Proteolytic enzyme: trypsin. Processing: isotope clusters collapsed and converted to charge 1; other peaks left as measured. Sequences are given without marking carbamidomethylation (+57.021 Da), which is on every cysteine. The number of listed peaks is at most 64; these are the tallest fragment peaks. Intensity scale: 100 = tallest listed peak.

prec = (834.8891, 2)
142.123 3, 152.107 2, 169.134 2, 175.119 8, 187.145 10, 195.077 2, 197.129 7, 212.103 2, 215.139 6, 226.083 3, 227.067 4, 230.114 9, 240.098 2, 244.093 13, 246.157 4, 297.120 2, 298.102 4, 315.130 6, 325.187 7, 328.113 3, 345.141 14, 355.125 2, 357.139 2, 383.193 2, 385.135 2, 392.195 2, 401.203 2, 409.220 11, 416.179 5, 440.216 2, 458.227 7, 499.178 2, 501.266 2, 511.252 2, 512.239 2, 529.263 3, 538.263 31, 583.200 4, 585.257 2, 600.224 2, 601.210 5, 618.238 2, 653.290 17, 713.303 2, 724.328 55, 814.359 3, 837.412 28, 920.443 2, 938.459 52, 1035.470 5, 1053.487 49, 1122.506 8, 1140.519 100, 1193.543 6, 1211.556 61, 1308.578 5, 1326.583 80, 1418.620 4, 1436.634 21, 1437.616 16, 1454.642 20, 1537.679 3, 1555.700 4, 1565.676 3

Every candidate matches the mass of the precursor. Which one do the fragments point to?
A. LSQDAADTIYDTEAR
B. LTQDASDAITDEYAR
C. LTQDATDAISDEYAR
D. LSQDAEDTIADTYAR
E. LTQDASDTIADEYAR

The peptide is LTQDASDTIADEYAR (E).

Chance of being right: 0.99
Peak labels:
175.12  y1
187.15  a2
197.13  b2-H2O
212.10  internal-TQ-H2O
215.14  b2
230.11  internal-TQ
244.09  internal-QD
246.16  y2
315.13  internal-QDA
325.19  b3-H2O
345.14  internal-TQD
392.20  y3-NH3
401.20  internal-DTIA
409.22  y3
416.18  internal-TQDA
440.22  b4-H2O
458.23  b4
501.27  a5
511.25  b5-H2O
512.24  b5-NH3
529.26  b5
538.26  y4
653.29  y5
724.33  y6
814.36  b8-H2O
837.41  y7
920.44  y8-H2O
938.46  y8
1035.47  y9-H2O
1053.49  y9
1122.51  y10-H2O
1140.52  y10
1193.54  y11-H2O
1211.56  y11
1308.58  y12-H2O
1326.58  y12
1436.63  y13-H2O
1437.62  y13-NH3
1454.64  y13
1537.68  y14-H2O
1555.70  y14